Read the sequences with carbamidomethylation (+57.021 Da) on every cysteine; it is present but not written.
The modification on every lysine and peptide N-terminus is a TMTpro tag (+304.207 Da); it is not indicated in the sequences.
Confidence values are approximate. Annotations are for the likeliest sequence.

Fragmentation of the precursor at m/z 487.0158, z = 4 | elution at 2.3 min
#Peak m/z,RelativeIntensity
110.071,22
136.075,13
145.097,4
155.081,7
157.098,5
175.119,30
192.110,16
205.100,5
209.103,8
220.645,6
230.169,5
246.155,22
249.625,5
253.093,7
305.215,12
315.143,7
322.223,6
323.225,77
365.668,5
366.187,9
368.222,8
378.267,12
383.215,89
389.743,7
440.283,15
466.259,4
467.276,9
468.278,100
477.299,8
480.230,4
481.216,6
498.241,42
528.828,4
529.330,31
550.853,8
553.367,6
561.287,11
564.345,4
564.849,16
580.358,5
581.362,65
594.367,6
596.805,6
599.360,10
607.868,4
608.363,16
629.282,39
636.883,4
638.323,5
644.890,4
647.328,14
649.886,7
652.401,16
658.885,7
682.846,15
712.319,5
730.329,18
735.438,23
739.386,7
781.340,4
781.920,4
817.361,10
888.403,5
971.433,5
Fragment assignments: 175.119 [y1 +R] | 246.155 [y2 +A] | 383.215 [y3 +H] | 192.110 [y3++] | 480.230 [y4 +N[Ammonia-loss]] | 498.241 [y10++] | 682.846 [y14++] | 739.386 [y15++ +L] | 468.278 [b1 +Y] | 581.362 [b2 +L] | 781.920 [b13++] | 366.187 [y3-NH3] | 467.276 [b6-NH3++] | 440.283 [a1] | 553.367 [a2] | 209.103 [int. HA] | 110.071 [imm H] | 136.075 [imm Y] | 305.215 [intact tag]
Interpretation: YLRAAAGGTRGSN[Ammonia-loss]HAR (confidence 0.35)
Neutral mass: 1944.034 Da

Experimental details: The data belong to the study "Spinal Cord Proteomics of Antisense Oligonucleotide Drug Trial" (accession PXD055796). The sample originates from Homo sapiens. Proteolytic enzyme: trypsin. Instrument: Orbitrap Astral; fragmentation: HCD.